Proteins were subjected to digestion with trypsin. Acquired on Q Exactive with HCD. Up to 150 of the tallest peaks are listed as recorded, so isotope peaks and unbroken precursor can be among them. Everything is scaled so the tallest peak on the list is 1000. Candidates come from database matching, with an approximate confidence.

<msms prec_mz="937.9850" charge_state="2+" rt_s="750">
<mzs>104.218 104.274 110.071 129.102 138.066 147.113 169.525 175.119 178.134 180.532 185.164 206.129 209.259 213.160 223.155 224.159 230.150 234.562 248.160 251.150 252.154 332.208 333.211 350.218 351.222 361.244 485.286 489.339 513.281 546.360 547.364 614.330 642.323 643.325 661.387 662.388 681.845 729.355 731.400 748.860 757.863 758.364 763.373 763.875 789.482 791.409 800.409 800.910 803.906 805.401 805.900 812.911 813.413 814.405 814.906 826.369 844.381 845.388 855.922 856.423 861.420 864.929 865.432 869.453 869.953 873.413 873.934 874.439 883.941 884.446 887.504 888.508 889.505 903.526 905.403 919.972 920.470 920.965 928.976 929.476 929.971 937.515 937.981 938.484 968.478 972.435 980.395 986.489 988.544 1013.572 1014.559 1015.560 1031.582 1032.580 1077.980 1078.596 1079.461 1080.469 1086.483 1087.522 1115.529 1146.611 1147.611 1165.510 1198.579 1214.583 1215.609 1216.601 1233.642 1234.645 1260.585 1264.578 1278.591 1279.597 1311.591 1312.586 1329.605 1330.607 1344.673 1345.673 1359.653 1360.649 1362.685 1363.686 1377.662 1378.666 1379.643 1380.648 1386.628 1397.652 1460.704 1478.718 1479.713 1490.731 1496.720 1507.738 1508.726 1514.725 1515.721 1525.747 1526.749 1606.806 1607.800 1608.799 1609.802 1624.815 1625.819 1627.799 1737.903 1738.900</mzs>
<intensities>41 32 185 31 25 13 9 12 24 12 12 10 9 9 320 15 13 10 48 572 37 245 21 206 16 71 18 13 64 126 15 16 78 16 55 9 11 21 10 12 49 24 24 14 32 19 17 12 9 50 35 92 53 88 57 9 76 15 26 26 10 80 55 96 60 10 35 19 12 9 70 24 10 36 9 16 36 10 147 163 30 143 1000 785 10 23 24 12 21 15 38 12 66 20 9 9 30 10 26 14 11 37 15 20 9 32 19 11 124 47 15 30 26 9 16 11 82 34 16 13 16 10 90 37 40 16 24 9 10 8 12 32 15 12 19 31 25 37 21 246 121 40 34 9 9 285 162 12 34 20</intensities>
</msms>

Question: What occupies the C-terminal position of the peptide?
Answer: That is lysine (K).

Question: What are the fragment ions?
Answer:
mz,ion
147.113,y1
248.160,y2
361.244,y3
489.339,y4
546.360,y5
661.387,y6
789.482,y7
903.526,y8
1031.582,y9
1146.611,y10
1233.642,y11
1362.685,y12
681.845,y12++
1525.747,y13
763.373,y13++
1624.815,y14
812.911,y14++
1737.903,y15
869.453,y15++
251.150,b2
350.218,b3
513.281,b4
642.323,b5
729.355,b6
844.381,b7
972.435,b8
1086.483,b9
1214.583,b10
1329.605,b11
1386.628,b12
1514.725,b13
757.863,b13++
1627.799,b14
814.405,b14++
864.929,b15++
129.102,y1-H2O
230.150,y2-H2O
1013.572,y9-H2O
1014.559,y9-NH3
1344.673,y12-H2O
1507.738,y13-H2O
1606.806,y14-H2O
803.906,y14-H2O++
332.208,b3-H2O
826.369,b7-H2O
1311.591,b11-H2O
1496.720,b13-H2O
748.860,b13-H2O++
805.401,b14-H2O++
855.922,b15-H2O++
223.155,a2
485.286,a4
614.330,a5
928.976,parent-H2O++
937.981,parent++
185.164,int LV-CO
213.160,int LV
110.071,imm(H)
224.159,a2 isotope
252.154,b2 isotope
333.211,b3-H2O isotope
351.222,b3 isotope
547.364,y5 isotope
643.325,b5 isotope
662.388,y6 isotope
758.364,b13++ isotope
763.875,y13++ isotope
805.900,b14-H2O++ isotope
813.413,y14++ isotope
814.906,b14++ isotope
845.388,b7 isotope
856.423,b15-H2O++ isotope
865.432,b15++ isotope
869.953,y15++ isotope
929.476,parent-H2O++ isotope
929.971,parent-H2O++ 2nd isotope
938.484,parent++ isotope
1015.560,y9-NH3 isotope
1032.580,y9 isotope
1147.611,y10 isotope
1234.645,y11 isotope
1312.586,b11-H2O isotope
1330.607,b11 isotope
1345.673,y12-H2O isotope
1363.686,y12 isotope
1515.721,b13 isotope
1526.749,y13 isotope
1607.800,y14-H2O isotope
1608.799,y14-H2O 2nd isotope
1609.802,y14-H2O 3rd isotope
1625.819,y14 isotope
1738.900,y15 isotope

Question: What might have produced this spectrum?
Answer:
  HLVYESDQNKDGKLTK (confidence 99%)